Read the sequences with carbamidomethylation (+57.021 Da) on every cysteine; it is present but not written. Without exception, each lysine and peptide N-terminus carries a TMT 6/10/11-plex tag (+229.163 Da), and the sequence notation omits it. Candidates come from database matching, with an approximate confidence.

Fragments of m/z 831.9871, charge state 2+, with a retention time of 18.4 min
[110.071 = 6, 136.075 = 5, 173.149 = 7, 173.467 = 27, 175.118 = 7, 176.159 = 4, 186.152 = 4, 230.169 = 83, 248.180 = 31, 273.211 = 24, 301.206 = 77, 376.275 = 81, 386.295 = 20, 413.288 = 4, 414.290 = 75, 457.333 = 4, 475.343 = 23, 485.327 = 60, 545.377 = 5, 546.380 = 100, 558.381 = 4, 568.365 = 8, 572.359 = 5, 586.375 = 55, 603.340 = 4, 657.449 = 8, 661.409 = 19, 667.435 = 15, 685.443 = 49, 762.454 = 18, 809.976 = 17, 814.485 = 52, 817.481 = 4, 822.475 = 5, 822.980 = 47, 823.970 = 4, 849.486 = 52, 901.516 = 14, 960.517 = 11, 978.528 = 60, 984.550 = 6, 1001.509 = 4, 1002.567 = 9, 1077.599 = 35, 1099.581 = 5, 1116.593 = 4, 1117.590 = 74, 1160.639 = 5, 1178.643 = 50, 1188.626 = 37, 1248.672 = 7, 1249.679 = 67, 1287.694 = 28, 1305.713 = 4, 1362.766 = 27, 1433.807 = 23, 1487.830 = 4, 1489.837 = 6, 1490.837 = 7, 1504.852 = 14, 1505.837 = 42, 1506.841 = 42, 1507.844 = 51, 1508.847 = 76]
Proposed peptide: AIATVESTDAVK (firm)
Elemental formula: C67[13C]8H129N15[15N]2O24
Mass error: -0.5 ppm
Matched intensity: 76%
Bonds covered: 11 of 11
Neutral mass: 1661.960 Da
Specificity: one end was not made by the enzyme
Order not shown by the fragments: none
Peaks accounted for:
[110.071 = 6 (unassigned), 136.075 = 5 (unassigned), 173.149 = 7 (unassigned), 173.467 = 27 (unassigned), 175.118 = 7 (unassigned), 176.159 = 4 (unassigned), 186.152 = 4 (unassigned), 230.169 = 83 (tag ion), 248.180 = 31 (unassigned), 273.211 = 24 (a_1), 301.206 = 77 (b_1), 376.275 = 81 (y_1), 386.295 = 20 (a_2), 413.288 = 4 (unassigned), 414.290 = 75 (b_2), 457.333 = 4 (a_3), 475.343 = 23 (y_2), 485.327 = 60 (b_3), 545.377 = 5 (unassigned), 546.380 = 100 (y_3), 558.381 = 4 (a_4), 568.365 = 8 (b_4-H2O), 572.359 = 5 (unassigned), 586.375 = 55 (b_4), 603.340 = 4 (unassigned), 657.449 = 8 (a_5), 661.409 = 19 (y_4), 667.435 = 15 (b_5-H2O), 685.443 = 49 (b_5), 762.454 = 18 (y_5), 809.976 = 17 (unassigned), 814.485 = 52 (b_6), 817.481 = 4 (unassigned), 822.475 = 5 (unassigned), 822.980 = 47 (precursor-H2O++), 823.970 = 4 (unassigned), 849.486 = 52 (y_6), 901.516 = 14 (b_7), 960.517 = 11 (y_7-H2O), 978.528 = 60 (y_7), 984.550 = 6 (b_8-H2O), 1001.509 = 4 (unassigned), 1002.567 = 9 (b_8), 1077.599 = 35 (y_8), 1099.581 = 5 (b_9-H2O), 1116.593 = 4 (unassigned), 1117.590 = 74 (b_9), 1160.639 = 5 (y_9-H2O), 1178.643 = 50 (y_9), 1188.626 = 37 (b_10), 1248.672 = 7 (unassigned), 1249.679 = 67 (y_10), 1287.694 = 28 (b_11), 1305.713 = 4 (unassigned), 1362.766 = 27 (y_11), 1433.807 = 23 (unassigned), 1487.830 = 4 (unassigned), 1489.837 = 6 (unassigned), 1490.837 = 7 (unassigned), 1504.852 = 14 (unassigned), 1505.837 = 42 (unassigned), 1506.841 = 42 (unassigned), 1507.844 = 51 (unassigned), 1508.847 = 76 (unassigned)]

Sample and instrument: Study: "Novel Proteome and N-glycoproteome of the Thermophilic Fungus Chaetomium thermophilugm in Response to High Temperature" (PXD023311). Organism: Thermochaetoides thermophila. Sample conditions: strain: CGMCC 3.17990; material: mycelium; medium: CCM medium; time: 3 days growth; temperature: 30, 50 and 55 °C mixed in one TMT set; fraction: 13. Peptides were produced with trypsin as the protease. Spectra were recorded on Q Exactive Plus using HCD fragmentation.